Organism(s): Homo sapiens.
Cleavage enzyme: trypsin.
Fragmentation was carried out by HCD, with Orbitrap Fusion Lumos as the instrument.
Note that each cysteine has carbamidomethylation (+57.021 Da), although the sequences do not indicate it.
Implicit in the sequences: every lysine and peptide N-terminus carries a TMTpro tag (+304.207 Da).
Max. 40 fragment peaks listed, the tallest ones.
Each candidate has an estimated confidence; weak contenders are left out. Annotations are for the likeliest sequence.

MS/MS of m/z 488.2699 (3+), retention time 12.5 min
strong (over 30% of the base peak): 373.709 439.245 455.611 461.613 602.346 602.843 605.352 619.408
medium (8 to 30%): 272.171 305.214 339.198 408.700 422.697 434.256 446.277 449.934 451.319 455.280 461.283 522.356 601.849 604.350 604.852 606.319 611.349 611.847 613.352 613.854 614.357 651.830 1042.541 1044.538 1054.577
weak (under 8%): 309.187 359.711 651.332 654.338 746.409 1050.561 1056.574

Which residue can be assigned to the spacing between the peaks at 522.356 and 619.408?
Gap of 97.052 observed, consistent with residue mass 97.053 for proline (P).

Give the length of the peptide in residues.
7 amino acid residues.

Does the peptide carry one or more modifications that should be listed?
Yes. On the peptide: phosphorylation on S4.

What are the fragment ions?
451.319 y1 +K, 522.356 y2 +A, 619.408 y3 +P, 434.256 b1 +E, 339.198 b3²⁺ +SR, 422.697 b4²⁺ +S[Phospho], 746.409 b4-H3PO4, 373.709 b4-H3PO4²⁺, 455.611 prec-H3PO4³⁺, 305.214 whole tag

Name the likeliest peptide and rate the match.
ESRS[Phospho]PAK
Match confidence: probable, 95%

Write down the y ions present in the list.
y1, y2 and y3.